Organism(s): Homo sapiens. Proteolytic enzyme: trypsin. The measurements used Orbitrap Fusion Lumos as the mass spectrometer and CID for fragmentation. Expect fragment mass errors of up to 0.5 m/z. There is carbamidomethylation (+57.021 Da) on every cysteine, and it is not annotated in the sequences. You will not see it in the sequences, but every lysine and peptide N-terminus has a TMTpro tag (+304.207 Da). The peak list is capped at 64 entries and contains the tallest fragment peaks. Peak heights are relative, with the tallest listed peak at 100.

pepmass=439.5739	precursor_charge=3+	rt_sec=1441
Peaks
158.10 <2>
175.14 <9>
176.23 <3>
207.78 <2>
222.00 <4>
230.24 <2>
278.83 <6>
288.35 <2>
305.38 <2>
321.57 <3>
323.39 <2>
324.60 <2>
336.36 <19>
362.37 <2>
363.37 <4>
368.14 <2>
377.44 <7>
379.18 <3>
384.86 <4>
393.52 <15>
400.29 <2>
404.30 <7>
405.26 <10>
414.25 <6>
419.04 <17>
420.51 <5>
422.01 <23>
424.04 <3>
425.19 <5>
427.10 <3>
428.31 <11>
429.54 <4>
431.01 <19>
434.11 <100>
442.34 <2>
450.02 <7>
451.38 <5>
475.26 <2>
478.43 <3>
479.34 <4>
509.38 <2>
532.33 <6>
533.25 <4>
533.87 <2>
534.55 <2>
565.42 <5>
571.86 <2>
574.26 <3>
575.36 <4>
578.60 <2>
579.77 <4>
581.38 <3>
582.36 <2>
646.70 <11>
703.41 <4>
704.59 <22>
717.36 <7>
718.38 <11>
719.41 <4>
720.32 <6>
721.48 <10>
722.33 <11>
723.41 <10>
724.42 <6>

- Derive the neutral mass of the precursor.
  1315.700 Da; that is (m/z − 1.00728) times 3.

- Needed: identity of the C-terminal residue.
  Arginine [R].

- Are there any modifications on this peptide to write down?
  Nope.

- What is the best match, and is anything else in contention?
  HNDNIMLR
Confidence: 0.98
Alternative assignments: none found

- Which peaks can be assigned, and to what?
  y(1) (175.14); y(3) (419.04); y(4) (532.33); b(3)^2+ (336.36); b(4)^2+ (393.52); a(1) (414.25)

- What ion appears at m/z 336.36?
  The peak at m/z 336.36 belongs to b(3)^2+, i.e. the first 3 residues (HND), charge 2+.